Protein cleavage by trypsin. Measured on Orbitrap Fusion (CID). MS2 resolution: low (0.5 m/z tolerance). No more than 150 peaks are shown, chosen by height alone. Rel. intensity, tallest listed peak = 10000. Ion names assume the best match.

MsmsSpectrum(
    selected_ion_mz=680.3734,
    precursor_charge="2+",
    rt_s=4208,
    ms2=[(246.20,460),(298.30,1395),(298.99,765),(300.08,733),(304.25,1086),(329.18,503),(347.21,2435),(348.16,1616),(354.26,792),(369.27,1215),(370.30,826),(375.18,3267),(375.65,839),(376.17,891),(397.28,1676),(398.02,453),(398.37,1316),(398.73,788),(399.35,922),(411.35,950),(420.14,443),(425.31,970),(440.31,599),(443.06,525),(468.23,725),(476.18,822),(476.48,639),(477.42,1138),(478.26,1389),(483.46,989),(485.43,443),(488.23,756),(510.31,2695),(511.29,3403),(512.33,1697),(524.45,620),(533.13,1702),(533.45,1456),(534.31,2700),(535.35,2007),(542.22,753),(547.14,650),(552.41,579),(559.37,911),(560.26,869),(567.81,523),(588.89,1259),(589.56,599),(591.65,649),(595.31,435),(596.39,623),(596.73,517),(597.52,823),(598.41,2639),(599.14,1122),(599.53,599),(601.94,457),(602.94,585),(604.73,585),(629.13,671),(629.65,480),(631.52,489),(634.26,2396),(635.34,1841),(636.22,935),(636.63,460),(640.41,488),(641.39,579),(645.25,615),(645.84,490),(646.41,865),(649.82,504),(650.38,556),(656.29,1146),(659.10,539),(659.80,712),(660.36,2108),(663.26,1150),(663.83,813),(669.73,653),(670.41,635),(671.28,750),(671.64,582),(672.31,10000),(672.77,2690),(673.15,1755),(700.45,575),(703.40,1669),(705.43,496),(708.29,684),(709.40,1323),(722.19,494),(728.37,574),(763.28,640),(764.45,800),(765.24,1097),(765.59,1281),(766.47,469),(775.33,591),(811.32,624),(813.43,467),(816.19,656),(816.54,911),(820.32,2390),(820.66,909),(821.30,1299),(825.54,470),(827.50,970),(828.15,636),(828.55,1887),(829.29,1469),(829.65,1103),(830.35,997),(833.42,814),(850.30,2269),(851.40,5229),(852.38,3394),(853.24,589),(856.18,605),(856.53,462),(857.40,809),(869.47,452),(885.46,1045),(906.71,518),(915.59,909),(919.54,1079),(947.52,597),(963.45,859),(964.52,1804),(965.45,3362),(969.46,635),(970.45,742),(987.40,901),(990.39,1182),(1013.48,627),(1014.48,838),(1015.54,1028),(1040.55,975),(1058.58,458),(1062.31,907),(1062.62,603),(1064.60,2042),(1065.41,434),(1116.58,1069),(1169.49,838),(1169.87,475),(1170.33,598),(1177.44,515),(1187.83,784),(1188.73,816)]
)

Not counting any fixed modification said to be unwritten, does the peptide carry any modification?
No, there is none to report.

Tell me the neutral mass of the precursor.
First m/z − 1.00728, then × 2: 1358.732 Da.

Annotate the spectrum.
246.20 = y_2, 298.30 = b_3, 329.18 = y_3-18, 347.21 = y_3, 369.27 = a_4, 397.28 = b_4, 476.18 = y_4, 510.31 = b_5, 533.13 = y_5, 634.26 = y_6, 672.31 = precursor-17(2+), 708.29 = b_7-18, 763.28 = y_7, 827.50 = b_8, 850.30 = y_8, 963.45 = y_9, 1013.48 = b_10

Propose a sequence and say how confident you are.
AIIVLSETGETAR [99%]

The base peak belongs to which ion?
The m/z 672.31 peak is precursor-17(2+), meaning the whole peptide after loss of ammonia.

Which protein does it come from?
Pyruvate kinase (AB1Y20_000413, A0AB34K904), residues 419 to 431.

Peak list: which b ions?
b3, b4, b5, b8 and b10.

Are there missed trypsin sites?
Zero missed sites.